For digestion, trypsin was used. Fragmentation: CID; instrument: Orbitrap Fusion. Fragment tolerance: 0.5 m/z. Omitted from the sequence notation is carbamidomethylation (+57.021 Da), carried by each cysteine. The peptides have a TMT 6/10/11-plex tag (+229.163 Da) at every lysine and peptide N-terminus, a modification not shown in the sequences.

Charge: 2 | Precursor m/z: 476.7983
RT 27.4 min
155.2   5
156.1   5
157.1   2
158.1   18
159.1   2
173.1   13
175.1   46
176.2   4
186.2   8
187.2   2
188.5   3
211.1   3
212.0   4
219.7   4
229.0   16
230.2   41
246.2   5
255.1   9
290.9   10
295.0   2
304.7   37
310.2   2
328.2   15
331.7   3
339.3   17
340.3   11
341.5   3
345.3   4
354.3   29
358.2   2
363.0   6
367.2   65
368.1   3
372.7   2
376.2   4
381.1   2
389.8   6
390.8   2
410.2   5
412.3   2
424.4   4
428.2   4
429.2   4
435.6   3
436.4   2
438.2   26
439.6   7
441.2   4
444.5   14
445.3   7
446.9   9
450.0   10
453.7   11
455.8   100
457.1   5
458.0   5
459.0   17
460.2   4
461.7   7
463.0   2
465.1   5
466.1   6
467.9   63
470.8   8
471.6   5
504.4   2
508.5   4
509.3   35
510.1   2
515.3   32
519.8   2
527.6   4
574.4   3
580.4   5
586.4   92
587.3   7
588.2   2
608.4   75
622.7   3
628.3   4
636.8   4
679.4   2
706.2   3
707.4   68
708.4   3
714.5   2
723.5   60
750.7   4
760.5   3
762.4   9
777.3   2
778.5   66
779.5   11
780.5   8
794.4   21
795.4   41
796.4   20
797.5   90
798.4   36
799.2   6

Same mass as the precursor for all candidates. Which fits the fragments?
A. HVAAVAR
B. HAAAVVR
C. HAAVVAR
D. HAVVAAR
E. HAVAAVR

Result: C, HAAVVAR. Matches among the b and y ions: 12 for A, 13 for B, 15 for C, 11 for D and 12 for E.

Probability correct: 99%
Peak labels: y1-NH3 at 158.1, y1 at 175.1, y2 at 246.2, b4^2+ at 304.7, y3-NH3 at 328.2, a1 at 339.3, y3 at 345.3, b5^2+ at 354.3, b1 at 367.2, b1 M+1 at 368.1, a2 at 410.2, b2 at 438.2, precursor-H2O^2+ at 467.9, b3 at 509.3, b3 M+1 at 510.1, y5 at 515.3, y6 at 586.4, y6 M+1 at 587.3, b4 at 608.4, b5 at 707.4, b5 M+1 at 708.4, b6-H2O at 760.5, b6 at 778.5, b6 M+1 at 779.5